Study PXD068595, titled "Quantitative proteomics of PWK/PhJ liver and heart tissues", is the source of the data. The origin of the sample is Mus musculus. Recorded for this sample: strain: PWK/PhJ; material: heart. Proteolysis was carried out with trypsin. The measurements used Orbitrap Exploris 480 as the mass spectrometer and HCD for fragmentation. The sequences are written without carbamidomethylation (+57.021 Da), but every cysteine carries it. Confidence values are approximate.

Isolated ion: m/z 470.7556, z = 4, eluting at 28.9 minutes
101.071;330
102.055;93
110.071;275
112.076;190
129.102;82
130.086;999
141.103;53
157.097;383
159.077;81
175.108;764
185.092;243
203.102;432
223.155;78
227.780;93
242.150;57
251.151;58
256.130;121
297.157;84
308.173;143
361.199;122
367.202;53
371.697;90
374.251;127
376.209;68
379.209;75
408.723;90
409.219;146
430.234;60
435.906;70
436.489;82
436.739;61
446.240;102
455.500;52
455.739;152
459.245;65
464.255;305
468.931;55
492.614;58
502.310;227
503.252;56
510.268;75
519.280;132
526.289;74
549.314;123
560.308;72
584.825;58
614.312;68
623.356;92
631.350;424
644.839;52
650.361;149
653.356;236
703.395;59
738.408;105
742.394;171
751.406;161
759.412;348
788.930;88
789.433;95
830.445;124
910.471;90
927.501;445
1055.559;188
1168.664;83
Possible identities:
1) TTTTAVHIQPAQEQARK (prob. 0.99)
Monoisotopic mass: 1878.9912 Da
Precursor error: +1.1 ppm
Explained intensity: 72%
Bond coverage: 13 of 16
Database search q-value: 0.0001
Source protein: Titin (Ttn, A2ASS6)
Location: 452-468
Measured neutral mass: 1878.993 Da
Order taken from the database: A15-K17
Assigned peaks:
130.09 → y1-NH3
175.11 → a2
927.50 → y8
203.10 → b2
631.35 → y5
759.41 → y6
101.07 → Imm-Q
464.26 → y8(2+)
110.07 → Imm-H
185.09 → b2-H2O
653.36 → y11(2+)
502.31 → y4
1055.56 → y9
455.74 → y8-NH3(2+)
409.22 → internal-TAVH
308.17 → internal-AVH
519.28 → y9-H2O(2+)
374.25 → y3
830.45 → y7
738.41 → y13(2+)
789.43 → y14(2+)+i
102.06 → Imm-E
910.47 → y8-NH3
371.70 → y6-NH3(2+)
788.93 → y14(2+)
297.16 → internal-QPA
129.10 → y1-H2O
223.16 → internal-HI-CO
379.21 → internal-HIQ
526.29 → y14(3+)
435.91 → y11(3+)
251.15 → internal-HI
584.83 → y10(2+)
242.15 → internal-IQ
468.93 → y12(3+)
644.84 → y11-NH3(2+)